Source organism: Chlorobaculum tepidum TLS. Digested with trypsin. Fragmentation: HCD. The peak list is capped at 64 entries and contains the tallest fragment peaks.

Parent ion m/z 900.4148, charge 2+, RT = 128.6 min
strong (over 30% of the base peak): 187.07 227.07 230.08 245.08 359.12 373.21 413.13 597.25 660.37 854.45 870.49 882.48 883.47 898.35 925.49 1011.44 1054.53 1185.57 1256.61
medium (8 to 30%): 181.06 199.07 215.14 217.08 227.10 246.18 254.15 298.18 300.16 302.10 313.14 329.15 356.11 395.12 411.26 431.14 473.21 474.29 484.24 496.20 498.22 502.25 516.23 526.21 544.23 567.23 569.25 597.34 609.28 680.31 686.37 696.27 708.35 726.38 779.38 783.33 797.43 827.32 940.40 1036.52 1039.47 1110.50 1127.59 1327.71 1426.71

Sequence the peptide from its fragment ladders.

The precursor ion (m/z 900.4148, charge 2+) has a neutral mass of 1798.815 Da.

Beginning at water plus a proton (19.018), read the y ions from the C-terminus:
y2 246.18: +227.16 = a gap (could be K + V, in either order)
y4 474.29: +228.11 = a gap (could be D + L/I, or E + V, or M + P, in either order)
y5 660.37: +186.08 = W
y6 797.43: +137.06 = H
y7 854.45: +57.02 = G
y8 925.49: +71.04 = A
y9 1054.53: +129.04 = E
y10 1185.57: +131.04 = M
y11 1256.61: +71.04 = A
y13 1426.71: +170.10 = a gap (could be A + V, or G + L/I, in either order)
Remainder from the last y ion to MH+: 373.11 = residues left unassigned

From a start of one proton (1.007), the b ions read from the N-terminal end:
b2 245.08: +244.07 = a gap (could be D + E, or M(+15.99) + P, in either order)
b 431.14: +186.06 = a gap (could be W, or A + D, or E + G, in either order)
b 544.23: +113.09 = L/I

From b 245.08, y 1426.71 and the neutral mass: 129.04 = E
From b 431.14, y 1426.71 and the neutral mass: 57.02 = G

That gives <244.07>EGLAMEAGHW<228.11><227.16>; these steps do not settle the rest. I and L are not distinguished.

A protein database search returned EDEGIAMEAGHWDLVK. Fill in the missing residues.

244.07 = ED (calculated 244.070)
228.11 = DL (calculated 228.111)
227.16 = VK (calculated 227.163)
The whole peptide comes to 1798.820 Da, against 1798.815 measured.

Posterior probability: 0.99
Labelled peaks: a2 = 217.08, b2-H2O = 227.07, b2 = 245.08, y2 = 246.18, int(EGI) = 300.16, int(DEG) = 302.10, b3-H2O = 356.11, b4-H2O = 413.13, b4 = 431.14, y4 = 474.29, int(GHWD) = 496.20, a5 = 516.23, b5-H2O = 526.21, b5 = 544.23, b6-H2O = 597.25, y5 = 660.37, y6 = 797.43, y7 = 854.45, y8 = 925.49, y9-H2O = 1036.52, y9 = 1054.53, y10 = 1185.57, y11 = 1256.61, y13 = 1426.71